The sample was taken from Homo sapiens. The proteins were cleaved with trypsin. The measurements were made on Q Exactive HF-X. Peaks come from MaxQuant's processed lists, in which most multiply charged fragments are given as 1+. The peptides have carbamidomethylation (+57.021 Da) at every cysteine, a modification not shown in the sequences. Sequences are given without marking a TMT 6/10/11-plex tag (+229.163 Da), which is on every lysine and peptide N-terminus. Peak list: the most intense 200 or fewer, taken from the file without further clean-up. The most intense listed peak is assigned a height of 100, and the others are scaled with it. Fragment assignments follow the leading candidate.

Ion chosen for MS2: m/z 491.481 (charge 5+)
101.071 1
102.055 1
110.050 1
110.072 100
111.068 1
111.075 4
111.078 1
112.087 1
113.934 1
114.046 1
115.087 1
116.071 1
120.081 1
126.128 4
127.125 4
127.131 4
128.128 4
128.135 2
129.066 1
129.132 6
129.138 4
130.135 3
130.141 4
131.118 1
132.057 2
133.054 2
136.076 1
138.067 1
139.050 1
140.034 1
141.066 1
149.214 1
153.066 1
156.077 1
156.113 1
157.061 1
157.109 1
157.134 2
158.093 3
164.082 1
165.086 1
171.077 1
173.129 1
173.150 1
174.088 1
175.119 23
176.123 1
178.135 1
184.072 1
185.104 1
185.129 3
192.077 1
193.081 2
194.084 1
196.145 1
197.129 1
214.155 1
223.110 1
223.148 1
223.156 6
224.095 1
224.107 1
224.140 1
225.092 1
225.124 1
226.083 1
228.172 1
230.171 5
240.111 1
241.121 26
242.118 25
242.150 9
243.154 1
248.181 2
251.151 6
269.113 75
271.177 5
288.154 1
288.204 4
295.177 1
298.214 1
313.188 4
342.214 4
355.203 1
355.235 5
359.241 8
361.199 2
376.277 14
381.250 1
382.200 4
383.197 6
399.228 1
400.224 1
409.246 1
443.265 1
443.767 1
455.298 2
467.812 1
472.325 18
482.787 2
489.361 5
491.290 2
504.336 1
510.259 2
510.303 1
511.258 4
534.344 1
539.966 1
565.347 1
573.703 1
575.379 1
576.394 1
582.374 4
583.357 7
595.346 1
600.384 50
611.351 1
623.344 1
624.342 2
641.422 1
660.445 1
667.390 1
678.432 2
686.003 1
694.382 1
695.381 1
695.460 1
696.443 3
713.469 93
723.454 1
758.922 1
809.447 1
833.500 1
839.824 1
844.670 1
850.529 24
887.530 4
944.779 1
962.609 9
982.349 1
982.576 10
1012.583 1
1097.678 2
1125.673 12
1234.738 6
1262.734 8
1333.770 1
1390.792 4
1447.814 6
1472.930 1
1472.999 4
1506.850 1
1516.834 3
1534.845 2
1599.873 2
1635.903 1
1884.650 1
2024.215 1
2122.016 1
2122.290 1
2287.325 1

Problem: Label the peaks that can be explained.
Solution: 376.277 [y1 +K], 489.361 [y2 +I], 576.394 [y3 +S], 962.609 [b4], 1125.673 [b5 +Y], 1262.734 [b6 +H], 1333.770 [b7 +A], 667.390 [b7^2], 1390.792 [b8 +G], 1447.814 [b9 +G], 1534.845 [b10 +S], 1635.903 [b11 +T], 359.241 [b2-17^2], 1516.834 [b10-18], 758.922 [b10-18^2], 809.447 [b11-18^2], 1097.678 [a5], 1234.738 [a6], 1506.850 [a10], 101.071 [immonium Q], 102.055 [immonium E], 110.072 [immonium H], 120.081 [immonium F], 136.076 [immonium Y], 230.171 [tag ion], 126.128 [tag reporter], 127.125 [tag reporter], 127.131 [tag reporter], 128.128 [tag reporter], 128.135 [tag reporter], 129.132 [tag reporter], 129.138 [tag reporter], 130.135 [tag reporter], 130.141 [tag reporter], 111.075 [immonium H isotope]

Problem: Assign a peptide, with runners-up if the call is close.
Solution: FKVEYHAGGSTQNSIK
Confidence: near certain

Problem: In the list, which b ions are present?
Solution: b4, b5, b6, b7, b8, b9, b10 and b11.

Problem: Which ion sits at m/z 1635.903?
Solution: The ion b11 accounts for m/z 1635.903: the first 11 residues (FKVEYHAGGST), charge 1+.

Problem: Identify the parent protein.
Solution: Adenosine kinase (ADK, P55263), residues 73 to 88.

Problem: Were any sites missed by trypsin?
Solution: Yes; the enzyme missed 1, after K2.